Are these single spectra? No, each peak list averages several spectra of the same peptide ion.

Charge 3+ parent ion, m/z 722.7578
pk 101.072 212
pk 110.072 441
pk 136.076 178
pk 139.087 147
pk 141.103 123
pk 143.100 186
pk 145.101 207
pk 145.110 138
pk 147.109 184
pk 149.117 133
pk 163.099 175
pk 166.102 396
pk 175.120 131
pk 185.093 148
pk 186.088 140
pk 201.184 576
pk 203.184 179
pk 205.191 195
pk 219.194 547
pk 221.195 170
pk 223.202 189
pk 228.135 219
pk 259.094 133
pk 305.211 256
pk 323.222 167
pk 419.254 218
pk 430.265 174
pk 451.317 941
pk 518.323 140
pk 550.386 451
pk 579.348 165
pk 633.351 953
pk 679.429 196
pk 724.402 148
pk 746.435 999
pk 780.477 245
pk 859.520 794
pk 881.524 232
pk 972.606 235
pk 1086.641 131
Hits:
#1 [iTRAQ8plex]-NVDIILNAQTTEVK[iTRAQ8plex]	very strong
Elemental formula: C81[13C]14H164N24[15N]2O30
Explained intensity: 55%
Taxon: Escherichia coli
Residues whose order the peaks leave open: A8-Q9
What each peak is: 746.435 b4 | 633.351 b3 | 451.317 y1 | 859.520 b5 | 550.386 y2 | 305.211 intact tag | 780.477 y4 | 972.606 b6 | 881.524 y5 | 228.135 int LN | 419.254 b1 | 101.072 Imm-Q | 679.429 y3 | 518.323 b2 | 186.088 int NA | 1086.641 b7

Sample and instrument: The sample was sourced from Escherichia coli. The technique used to fragment the peptides was HCD.